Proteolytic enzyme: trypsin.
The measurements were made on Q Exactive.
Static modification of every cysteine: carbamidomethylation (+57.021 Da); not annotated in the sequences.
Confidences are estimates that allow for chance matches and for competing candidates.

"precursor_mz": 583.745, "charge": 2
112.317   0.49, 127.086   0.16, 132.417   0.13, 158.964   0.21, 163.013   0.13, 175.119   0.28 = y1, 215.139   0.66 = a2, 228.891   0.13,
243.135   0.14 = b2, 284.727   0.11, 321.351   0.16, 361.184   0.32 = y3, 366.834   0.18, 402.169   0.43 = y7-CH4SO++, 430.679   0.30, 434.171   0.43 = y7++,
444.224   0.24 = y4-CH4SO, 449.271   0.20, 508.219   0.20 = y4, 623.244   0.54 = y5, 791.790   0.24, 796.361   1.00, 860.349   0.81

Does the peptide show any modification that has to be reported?
Yes, the following: oxidation on M5 and oxidation on M7.

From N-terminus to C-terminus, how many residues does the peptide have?
10 amino acid residues.

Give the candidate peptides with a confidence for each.
IEGPM(ox)DM(ox)GER, 99%

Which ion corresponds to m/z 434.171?
m/z 434.171 is identified as y7++, representing the last 7 residues (PMDMGER), charge 2+.

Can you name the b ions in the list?
b2.

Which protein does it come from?
methylaspartate ammonia-lyase (TPE_1176, S6A3L3, Treponema pedis), residues 272 to 281.

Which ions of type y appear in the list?
y1, y3, y4, y5 and y7.